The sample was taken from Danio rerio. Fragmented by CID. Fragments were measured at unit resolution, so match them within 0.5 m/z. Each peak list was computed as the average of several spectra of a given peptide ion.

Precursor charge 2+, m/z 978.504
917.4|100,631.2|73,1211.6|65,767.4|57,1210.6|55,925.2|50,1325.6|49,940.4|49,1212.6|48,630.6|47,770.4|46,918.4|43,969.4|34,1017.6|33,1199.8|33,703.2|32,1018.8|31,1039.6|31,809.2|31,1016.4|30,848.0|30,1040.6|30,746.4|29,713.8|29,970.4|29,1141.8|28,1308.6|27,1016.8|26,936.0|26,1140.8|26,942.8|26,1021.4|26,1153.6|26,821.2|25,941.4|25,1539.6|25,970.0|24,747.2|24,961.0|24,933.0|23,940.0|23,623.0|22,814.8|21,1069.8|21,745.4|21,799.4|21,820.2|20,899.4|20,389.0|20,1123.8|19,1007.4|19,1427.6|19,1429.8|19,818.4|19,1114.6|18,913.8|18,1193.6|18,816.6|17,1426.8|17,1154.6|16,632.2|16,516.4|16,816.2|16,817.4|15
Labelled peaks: y6+ 631.2 | y7+ +N 745.4 | y9+ +TA 917.4 | y10+ +V 1016.4 | y11+ +H 1153.6 | y12+ +G 1210.6 | y13+ +D 1325.6 | y14++ +T 713.8 | y15+ +I 1539.6 | y15++ 770.4 | b7+ 746.4 | b9+ +GH 940.4 | b10+ +V 1039.6 | b12+ +TA 1211.6 | y8-NH3+ 799.4 | y9-H2O+ 899.4 | b10-H2O+ 1021.4 | b12-H2O+ 1193.6 | b13-NH3+ or y13-NH3+ 1308.6 | precursor-H2O++ 969.4 | y6+ M+1 632.2 | y9+ M+1 918.4 | b9+ M+1 941.4 | y11+ M+1 1154.6 | b12+ M+1 1212.6
Proposed peptide: FAVVITDGHVTANPC(+57.02)GGIK (secure)
Modifications: carbamidomethylation on C15; Monoisotopic mass: 1954.9935 Da; Cleavages seen: 9 of 18